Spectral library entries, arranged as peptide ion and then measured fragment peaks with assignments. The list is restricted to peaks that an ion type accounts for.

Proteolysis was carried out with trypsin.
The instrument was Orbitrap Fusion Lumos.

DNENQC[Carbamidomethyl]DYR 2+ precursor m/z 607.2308
• 102.055(5) [E immonium]
• 175.119(23) [y1+]
• 202.081(10) [a2+]
• 212.066(11) [b2-H2O+]
• 213.050(14) [b2-NH3+]
• 226.082(8) [int. NE-H2O]
• 230.077(40) [b2+]
• 243.109(4) [int. NQ]
• 244.093(6) [int. NE]
• 321.155(4) [y2-NH3+]
• 338.181(100) [y2+]
• 341.108(4) [b3-H2O+]
• 342.093(16) [b3-NH3+]
• 359.119(11) [b3+]
• 453.208(26) [y3+]
• 456.137(3) [b4-NH3+]
• 473.161(4) [b4+]
• 584.197(5) [b5-NH3+]
• 596.213(5) [y4-NH3+]
• 613.239(45) [y4+]
• 723.283(5) [y5-H2O+]
• 724.272(18) [y5-NH3+]
• 741.297(41) [y5+]
• 838.314(16) [y6-NH3+]
• 855.338(67) [y6+]
• 966.375(8) [y7-H2O+]
• 967.360(10) [y7-NH3+]
• 984.381(36) [y7+]
Certainty: 0.99

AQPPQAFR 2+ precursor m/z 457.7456
• 120.081(4) [F immonium]
• 172.108(1) [a2+]
• 175.119(5) [y1+]
• 183.076(12) [b2-NH3+]
• 200.103(13) [b2+]
• 226.118(2) [int. QP]
• 297.153(2) [b3+]
• 301.158(1) [y5-NH3++]
• 323.171(1) [int. QPP]
• 393.223(3) [y3+]
• 394.209(2) [b4+]
• 444.220(2) [int. PQAF]
• 504.252(1) [b5-H2O+]
• 521.284(5) [y4+]
• 541.275(1) [int. PPQAF]
• 601.305(2) [y5-NH3+]
• 618.335(48) [y5+]
• 698.363(6) [y6-NH3+]
• 715.387(100) [y6+]
• 826.425(2) [y7-NH3+]
Certainty: 0.99

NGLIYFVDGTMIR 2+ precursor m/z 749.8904
• 120.081(6) [F immonium]
• 136.075(4) [Y immonium]
• 144.077(6) [a2+]
• 172.071(27) [b2+]
• 175.119(10) [y1+]
• 249.160(4) [int. IY-CO]
• 257.160(10) [a3+]
• 267.144(4) [b3-H2O+]
• 268.129(4) [b3-NH3+]
• 271.176(3) [y2-NH3+]
• 277.155(4) [int. IY]
• 283.143(3) [int. YF-CO]
• 285.155(79) [b3+]
• 288.203(2) [y2+]
• 311.136(2) [int. YF]
• 370.248(2) [a4+]
• 387.198(2) [y7-H2O++]
• 398.239(5) [b4+]
• 403.201(4) [int. GTMI]
• 577.313(50) [y5+]
• 692.339(21) [y6+]
• 791.406(24) [y7+]
• 938.471(49) [y8+]
• 1084.520(2) [y9-NH3+]
• 1101.539(100) [y9+]
• 1214.620(41) [y10+]
Certainty: 0.99

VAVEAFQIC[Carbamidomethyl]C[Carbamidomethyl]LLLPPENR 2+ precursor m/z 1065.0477
• 101.070(1) [Q immonium]
• 120.080(4) [F immonium]
• 133.042(1) [C(cam) immonium]
• 143.117(3) [a2+]
• 171.112(5) [b2+]
• 175.118(3) [y1+]
• 227.102(2) [int. PE]
• 229.118(2) [int. VE]
• 276.132(3) [int. FQ]
• 289.161(10) [y2+]
• 300.155(5) [int. AVE]
• 371.191(4) [int. AVEA]
• 438.198(2) [int. PPEN]
• 470.257(2) [b5+]
• 515.257(5) [y4+]
• 547.237(4) [int. IC[Carbamidomethyl]C[Carbamidomethyl]L]
• 595.281(12) [y5-NH3+]
• 612.308(100) [y5+]
• 617.329(3) [b6+]
• 725.391(10) [y6+]
• 745.382(4) [b7+]
• 838.482(6) [y7+]
• 858.474(3) [b8+]
• 1111.585(3) [y9+]
• 1271.626(11) [y10+]
• 1384.706(11) [y11+]
• 1512.772(5) [y12+]
Certainty: 0.98

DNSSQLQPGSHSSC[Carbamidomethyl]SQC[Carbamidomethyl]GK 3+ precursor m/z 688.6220
• 101.070(3) [Q immonium]
• 110.071(3) [H immonium]
• 129.102(4) [y1-H2O+]
• 147.113(3) [y1+]
• 202.081(4) [a2+]
• 204.134(4) [y2+]
• 212.065(4) [b2-H2O+]
• 213.050(3) [b2-NH3+]
• 216.097(7) [int. SQ]
• 230.077(15) [b2+]
• 242.150(4) [int. QL]
• 285.118(2) [int. SSQ-H2O]
• 299.097(6) [b3-H2O+]
• 300.080(3) [b3-NH3+]
• 303.129(4) [int. SSQ]
• 317.109(3) [b3+]
• 329.182(2) [int. SQL]
• 364.163(9) [y3+]
• 386.132(3) [b4-H2O+]
• 569.223(3) [y10++]
• 579.262(2) [y5+]
• 645.278(3) [b6+]
• 739.286(3) [y6+]
• 822.349(2) [y15-NH3++]
• 826.315(6) [y7+]
• 913.354(11) [y8+]
• 1050.416(3) [y9+]
• 1194.481(3) [y11+]
• 1273.505(9) [y12-H2O+]
• 1291.512(100) [y12+]
• 1401.558(23) [y13-H2O+]
Certainty: 0.99

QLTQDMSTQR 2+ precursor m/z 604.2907
• 101.071(7) [a1+]
• 175.119(12) [y1+]
• 212.103(4) [int. TQ-H2O]
• 214.155(35) [a2+]
• 224.139(13) [b2-H2O+]
• 225.123(7) [b2-NH3+]
• 230.113(9) [int. TQ]
• 242.149(10) [b2+]
• 244.093(3) [int. QD]
• 286.151(4) [y2-NH3+]
• 303.177(5) [y2+]
• 325.186(10) [b3-H2O+]
• 326.169(10) [b3-NH3+]
• 343.196(5) [b3+]
• 345.139(9) [int. TQD]
• 387.199(2) [y3-NH3+]
• 404.225(10) [y3+]
• 453.247(2) [b4-H2O+]
• 454.232(3) [b4-NH3+]
• 474.232(2) [y4-NH3+]
• 475.209(2) [y8-NH3++]
• 491.256(30) [y4+]
• 568.270(6) [b5-H2O+]
• 569.258(6) [b5-NH3+]
• 622.296(48) [y5+]
• 719.313(2) [y6-H2O+]
• 720.303(2) [y6-NH3+]
• 737.323(60) [y6+]
• 847.376(2) [y7-H2O+]
• 848.355(18) [y7-NH3+]
• 865.381(34) [y7+]
• 948.420(4) [y8-H2O+]
• 949.404(5) [y8-NH3+]
• 966.429(100) [y8+]
• 1079.511(9) [y9+]
Certainty: 0.99